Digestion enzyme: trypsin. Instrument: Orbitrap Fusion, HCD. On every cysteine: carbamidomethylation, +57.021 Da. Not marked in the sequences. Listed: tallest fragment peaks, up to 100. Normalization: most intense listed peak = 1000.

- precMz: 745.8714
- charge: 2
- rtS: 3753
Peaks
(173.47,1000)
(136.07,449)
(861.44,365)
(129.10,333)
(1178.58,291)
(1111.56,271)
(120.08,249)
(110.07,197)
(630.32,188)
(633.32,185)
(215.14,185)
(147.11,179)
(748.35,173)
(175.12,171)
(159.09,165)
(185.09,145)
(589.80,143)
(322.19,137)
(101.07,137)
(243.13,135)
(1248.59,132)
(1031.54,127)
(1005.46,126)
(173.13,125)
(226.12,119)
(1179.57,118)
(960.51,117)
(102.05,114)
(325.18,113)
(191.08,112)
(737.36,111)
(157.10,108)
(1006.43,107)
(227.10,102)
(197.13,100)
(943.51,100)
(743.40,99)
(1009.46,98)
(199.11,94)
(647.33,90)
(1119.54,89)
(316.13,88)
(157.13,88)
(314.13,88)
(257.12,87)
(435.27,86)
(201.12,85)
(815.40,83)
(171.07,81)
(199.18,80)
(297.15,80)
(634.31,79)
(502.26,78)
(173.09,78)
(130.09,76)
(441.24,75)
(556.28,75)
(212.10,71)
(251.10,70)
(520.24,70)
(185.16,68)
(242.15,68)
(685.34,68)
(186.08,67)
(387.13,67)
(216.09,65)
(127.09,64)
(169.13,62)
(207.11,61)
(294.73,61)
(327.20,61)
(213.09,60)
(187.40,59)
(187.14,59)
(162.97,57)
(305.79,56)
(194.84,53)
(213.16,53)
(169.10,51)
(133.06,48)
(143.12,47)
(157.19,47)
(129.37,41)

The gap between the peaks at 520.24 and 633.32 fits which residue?
The gap amounts to 113.08; the matching residue is leucine or isoleucine (L/I) at residue mass 113.08.

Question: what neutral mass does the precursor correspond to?
1489.728 Da, obtained as 2 × (m/z − 1.00728).

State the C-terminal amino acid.
Arginine [R].

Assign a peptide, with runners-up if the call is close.
LEGCAVLDLGSGSGR, 90%

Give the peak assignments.
102.05 imm. E
175.12 y1
215.14 a2
243.13 b2
520.24 y6
633.32 y7
748.35 y8
861.44 y9
960.51 y10
1031.54 y11
1248.59 y13

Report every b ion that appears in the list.
b2.

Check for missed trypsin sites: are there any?
No missed cleavages.

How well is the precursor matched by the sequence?
Compared with the calculated m/z (745.8670), the error amounts to +5.9 ppm.

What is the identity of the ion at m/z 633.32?
At m/z 633.32: y7, corresponding to the last 7 residues (LGSGSGR), charge 1+.